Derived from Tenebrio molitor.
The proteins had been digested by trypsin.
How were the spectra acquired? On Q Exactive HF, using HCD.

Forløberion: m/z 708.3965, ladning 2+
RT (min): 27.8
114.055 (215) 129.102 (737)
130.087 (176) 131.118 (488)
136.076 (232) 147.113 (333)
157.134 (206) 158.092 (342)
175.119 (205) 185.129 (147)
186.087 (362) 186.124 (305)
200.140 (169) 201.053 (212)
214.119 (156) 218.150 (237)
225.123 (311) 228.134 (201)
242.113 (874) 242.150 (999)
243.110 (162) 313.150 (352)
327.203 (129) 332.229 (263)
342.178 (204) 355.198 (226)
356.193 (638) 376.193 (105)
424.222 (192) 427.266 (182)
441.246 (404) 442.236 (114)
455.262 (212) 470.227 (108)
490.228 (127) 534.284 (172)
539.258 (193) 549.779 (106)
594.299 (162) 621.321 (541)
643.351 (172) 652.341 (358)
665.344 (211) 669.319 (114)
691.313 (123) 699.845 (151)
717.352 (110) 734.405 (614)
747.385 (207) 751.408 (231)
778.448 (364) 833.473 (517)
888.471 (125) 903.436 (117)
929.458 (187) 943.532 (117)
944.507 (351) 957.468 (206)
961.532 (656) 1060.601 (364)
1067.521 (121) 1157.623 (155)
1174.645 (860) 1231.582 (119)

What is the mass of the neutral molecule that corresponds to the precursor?
1414.778 Da, the result of (m/z minus 1.00728) times 2.

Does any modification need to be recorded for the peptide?
No, nothing to report.

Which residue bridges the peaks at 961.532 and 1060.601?
Gap: 99.069 | Match: valine (V) | Residue mass: 99.068

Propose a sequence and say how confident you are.
LQNVQVISSDGKK, 99%

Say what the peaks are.
147.113 is y1; 332.229 is y3; 534.284 is y5; 621.321 is y6; 734.405 is y7; 833.473 is y8; 961.532 is y9; 1060.601 is y10; 1174.645 is y11; 242.150 is b2; 356.193 is b3; 455.262 is b4; 129.102 is y1-H2O; 130.087 is y1-NH3; 944.507 is y9-NH3; 1157.623 is y11-NH3; 225.123 is b2-NH3; 778.448 is b7-NH3; 427.266 is a4; 186.124 is int(GK); 200.140 is int(VQ-CO); 214.119 is int(NV); 228.134 is int(VQ); 243.110 is int(QN); 327.203 is int(VQV); 342.178 is int(QNV); 441.246 is int(NVQV)

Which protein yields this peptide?
Apolipophorin (GEV33_014302, A0A8J6LD42), residues 89 to 101.

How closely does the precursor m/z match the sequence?
Error +0.3 ppm vs. calculated m/z 708.3963.

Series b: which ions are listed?
b2, b3 and b4.

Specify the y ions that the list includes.
y1, y3, y5, y6, y7, y8, y9, y10 and y11.